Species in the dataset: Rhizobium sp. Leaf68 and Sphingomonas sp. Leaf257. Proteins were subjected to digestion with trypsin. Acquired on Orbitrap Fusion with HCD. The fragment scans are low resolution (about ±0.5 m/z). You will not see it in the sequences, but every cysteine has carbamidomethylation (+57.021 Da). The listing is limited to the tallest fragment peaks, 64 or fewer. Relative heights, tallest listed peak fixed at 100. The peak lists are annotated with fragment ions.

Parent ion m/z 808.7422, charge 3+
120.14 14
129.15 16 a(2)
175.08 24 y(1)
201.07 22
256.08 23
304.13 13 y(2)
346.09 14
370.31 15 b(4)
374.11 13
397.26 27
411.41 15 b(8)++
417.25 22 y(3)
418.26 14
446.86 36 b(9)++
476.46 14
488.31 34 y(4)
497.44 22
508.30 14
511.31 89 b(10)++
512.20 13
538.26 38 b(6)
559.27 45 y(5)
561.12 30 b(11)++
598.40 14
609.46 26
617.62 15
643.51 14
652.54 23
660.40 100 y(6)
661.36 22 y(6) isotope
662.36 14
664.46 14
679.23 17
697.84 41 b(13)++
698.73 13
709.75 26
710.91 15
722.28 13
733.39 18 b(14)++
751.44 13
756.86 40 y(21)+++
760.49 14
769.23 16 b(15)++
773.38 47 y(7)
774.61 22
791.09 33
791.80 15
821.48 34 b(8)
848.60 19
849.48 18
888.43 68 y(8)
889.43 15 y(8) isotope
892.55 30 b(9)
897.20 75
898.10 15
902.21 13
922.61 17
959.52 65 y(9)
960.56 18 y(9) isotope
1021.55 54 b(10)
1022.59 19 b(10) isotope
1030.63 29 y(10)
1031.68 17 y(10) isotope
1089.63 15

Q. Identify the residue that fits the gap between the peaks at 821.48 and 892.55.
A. The separation is 71.07, consistent with alanine (A) at residue mass 71.04.

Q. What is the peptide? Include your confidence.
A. VGGRPAPWAEVNCAADLTAALER (prob. 99%)

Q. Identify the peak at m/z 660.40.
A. That's y(6) at m/z 660.40, in other words the last 6 residues (TAALER), charge 1+.